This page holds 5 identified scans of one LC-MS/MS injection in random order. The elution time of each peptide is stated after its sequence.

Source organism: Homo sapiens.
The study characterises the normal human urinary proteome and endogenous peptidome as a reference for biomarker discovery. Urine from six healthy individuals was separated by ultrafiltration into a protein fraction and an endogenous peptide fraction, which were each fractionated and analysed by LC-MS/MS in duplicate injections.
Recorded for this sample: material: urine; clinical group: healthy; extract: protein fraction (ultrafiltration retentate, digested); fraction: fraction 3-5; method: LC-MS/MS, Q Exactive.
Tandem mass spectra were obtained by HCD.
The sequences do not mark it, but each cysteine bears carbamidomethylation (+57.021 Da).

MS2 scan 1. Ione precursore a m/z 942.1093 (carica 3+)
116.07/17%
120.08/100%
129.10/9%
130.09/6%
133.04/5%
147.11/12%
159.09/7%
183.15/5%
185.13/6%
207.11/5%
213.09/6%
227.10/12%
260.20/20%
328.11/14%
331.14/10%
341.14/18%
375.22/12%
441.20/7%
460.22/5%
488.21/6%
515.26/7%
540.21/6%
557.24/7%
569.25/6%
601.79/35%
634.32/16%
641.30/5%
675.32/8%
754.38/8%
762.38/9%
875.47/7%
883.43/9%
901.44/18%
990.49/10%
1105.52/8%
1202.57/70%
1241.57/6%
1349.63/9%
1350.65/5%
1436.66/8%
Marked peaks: 120.08 = immonium F, 129.10 = y1-H2O, 130.09 = y1-NH3, 133.04 = immonium C(cam), 147.11 = y1, 159.09 = immonium W, 185.13 = b2, 213.09 = int. PD, 227.10 = int. EP, 260.20 = y2, 328.11 = int. PDD, 331.14 = int. SGW, 341.14 = int. PEN, 375.22 = y3, 441.20 = int. PDDL, 488.21 = int. PENF, 515.26 = b5, 569.25 = int. PDDLQ, 601.79 = y10²⁺, 634.32 = y5, 641.30 = b7-H2O, 675.32 = y11²⁺, 754.38 = b8-H2O, 762.38 = y6, 875.47 = y7, 883.43 = b9-H2O, 901.44 = b9, 990.49 = y8, 1105.52 = y9, 1202.57 = y10, 1241.57 = b12, 1349.63 = y11, 1436.66 = y12
Best hit: LASGWGSIEPENFSFPDDLQCVDLK (confidence 0.99)
Elution time: 46.7 minutes

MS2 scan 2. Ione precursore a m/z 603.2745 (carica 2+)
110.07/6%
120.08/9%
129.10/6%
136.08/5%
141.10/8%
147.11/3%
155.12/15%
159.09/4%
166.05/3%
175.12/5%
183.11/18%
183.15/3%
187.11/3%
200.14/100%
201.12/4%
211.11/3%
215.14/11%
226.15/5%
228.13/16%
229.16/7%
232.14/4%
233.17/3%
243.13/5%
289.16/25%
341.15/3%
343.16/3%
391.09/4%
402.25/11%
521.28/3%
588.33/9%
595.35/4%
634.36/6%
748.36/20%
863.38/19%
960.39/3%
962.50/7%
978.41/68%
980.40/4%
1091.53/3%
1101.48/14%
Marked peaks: 159.09 = immonium W, 175.12 = y1, 200.14 = a2, 211.11 = b2-NH3, 228.13 = b2, 232.14 = y2, 289.16 = y3, 343.16 = b3, 391.09 = int. DDC, 402.25 = y4, 588.33 = y5, 748.36 = y6, 863.38 = y7, 960.39 = y8-H2O, 978.41 = y8
Best hit: NIDDCWIGGR (confidence 0.99)
Elution time: 29.4 minutes

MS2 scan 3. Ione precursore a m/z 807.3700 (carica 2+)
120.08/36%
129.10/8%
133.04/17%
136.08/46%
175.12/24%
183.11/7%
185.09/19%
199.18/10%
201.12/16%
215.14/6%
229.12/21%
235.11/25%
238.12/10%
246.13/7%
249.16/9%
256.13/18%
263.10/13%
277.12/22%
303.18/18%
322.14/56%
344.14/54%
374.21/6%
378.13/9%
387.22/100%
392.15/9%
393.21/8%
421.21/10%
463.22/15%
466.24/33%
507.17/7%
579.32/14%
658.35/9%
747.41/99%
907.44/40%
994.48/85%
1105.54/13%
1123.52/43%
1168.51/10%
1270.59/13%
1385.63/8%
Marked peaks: 120.08 = immonium F, 133.04 = immonium C(cam), 136.08 = immonium Y, 175.12 = y1, 201.12 = a2, 229.12 = b2, 235.11 = int. DF-CO, 263.10 = int. DF, 277.12 = int. FE, 303.18 = y2, 344.14 = b3, 374.21 = y6²⁺, 378.13 = int. DDF, 392.15 = int. DFE, 466.24 = y3, 507.17 = int. DDFE, 579.32 = y4, 747.41 = y6, 907.44 = y7, 994.48 = y8, 1123.52 = y9, 1270.59 = y10
Best hit: LDDFESCPALYQR (confidence 0.99)
Elution time: 29.9 minutes

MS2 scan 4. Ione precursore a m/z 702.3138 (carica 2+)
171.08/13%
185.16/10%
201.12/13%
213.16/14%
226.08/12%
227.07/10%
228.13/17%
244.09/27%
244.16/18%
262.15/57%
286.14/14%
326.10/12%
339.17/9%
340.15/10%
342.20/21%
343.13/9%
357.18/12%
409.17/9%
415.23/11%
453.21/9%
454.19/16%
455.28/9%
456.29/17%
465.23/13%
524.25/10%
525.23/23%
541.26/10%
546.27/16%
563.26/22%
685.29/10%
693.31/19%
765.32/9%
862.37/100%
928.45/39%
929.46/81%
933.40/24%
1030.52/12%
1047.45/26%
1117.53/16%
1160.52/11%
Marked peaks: 226.08 = b2-H2O, 227.07 = b2-NH3, 228.13 = int. LN, 244.09 = b2, 262.15 = y2, 339.17 = b3-H2O, 340.15 = b3-NH3, 357.18 = b3, 453.21 = b4-H2O, 454.19 = b4-NH3, 524.25 = b5-H2O, 525.23 = b5-NH3, 563.26 = y4, 693.31 = parent-H2O²⁺, 765.32 = y6, 862.37 = y7, 933.40 = y8, 1047.45 = y9, 1160.52 = y10
Best hit: QDLNAPSDWDSR (confidence 0.99)
Elution time: 25.0 minutes

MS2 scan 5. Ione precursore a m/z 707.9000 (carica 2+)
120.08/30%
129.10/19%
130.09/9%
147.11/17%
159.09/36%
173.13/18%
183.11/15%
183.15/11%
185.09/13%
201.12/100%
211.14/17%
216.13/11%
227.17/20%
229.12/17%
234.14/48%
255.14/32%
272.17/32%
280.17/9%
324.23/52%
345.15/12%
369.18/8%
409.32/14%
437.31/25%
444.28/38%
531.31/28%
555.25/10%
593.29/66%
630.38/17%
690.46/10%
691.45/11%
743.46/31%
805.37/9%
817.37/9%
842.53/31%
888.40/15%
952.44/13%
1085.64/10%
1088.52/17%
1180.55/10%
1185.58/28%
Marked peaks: 129.10 = y1-H2O, 130.09 = y1-NH3, 147.11 = y1, 159.09 = immonium W, 183.15 = int. PL-CO, 185.09 = int. SP, 201.12 = a2, 211.14 = int. PL, 216.13 = y2-H2O, 229.12 = b2, 234.14 = y2, 369.18 = b4-H2O, 444.28 = y4, 531.31 = y5, 555.25 = b5-H2O, 630.38 = y6, 743.46 = y7, 842.53 = y8, 1085.64 = y10
Best hit: EVTGWVLVSPLSK (confidence 0.99)
Elution time: 41.8 minutes